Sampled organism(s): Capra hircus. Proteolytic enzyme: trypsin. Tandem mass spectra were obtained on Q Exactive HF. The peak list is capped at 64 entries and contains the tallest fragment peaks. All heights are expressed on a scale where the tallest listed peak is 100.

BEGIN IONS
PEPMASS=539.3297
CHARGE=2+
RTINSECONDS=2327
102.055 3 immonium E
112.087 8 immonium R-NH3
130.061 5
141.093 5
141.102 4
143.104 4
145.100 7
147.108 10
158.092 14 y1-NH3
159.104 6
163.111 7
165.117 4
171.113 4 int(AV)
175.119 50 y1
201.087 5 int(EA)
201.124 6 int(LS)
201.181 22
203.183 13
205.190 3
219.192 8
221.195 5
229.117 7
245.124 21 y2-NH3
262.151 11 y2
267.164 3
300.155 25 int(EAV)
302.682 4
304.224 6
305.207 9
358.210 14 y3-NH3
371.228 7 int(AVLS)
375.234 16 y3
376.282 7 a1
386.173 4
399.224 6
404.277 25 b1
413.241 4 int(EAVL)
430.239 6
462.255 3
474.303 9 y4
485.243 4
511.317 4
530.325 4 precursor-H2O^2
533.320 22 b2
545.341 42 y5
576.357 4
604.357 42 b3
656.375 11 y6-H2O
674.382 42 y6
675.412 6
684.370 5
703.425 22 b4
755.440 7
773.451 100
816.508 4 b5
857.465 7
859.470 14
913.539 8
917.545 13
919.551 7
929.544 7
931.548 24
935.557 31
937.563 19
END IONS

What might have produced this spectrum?
(+304.21)-VEAVLSR
ID confidence: 0.99
Alternative assignments: none

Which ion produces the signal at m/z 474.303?
m/z 474.303, ion y4, the last 4 residues (VLSR), charge 1+.

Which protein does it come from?
EMILIN-1 (A0A8C2RKQ7), residues 930 to 936; the same sequence is also encoded elsewhere (other genes: 1).

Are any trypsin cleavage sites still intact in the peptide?
Missed sites: 0.

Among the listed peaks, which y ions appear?
y1, y2, y3, y4, y5 and y6.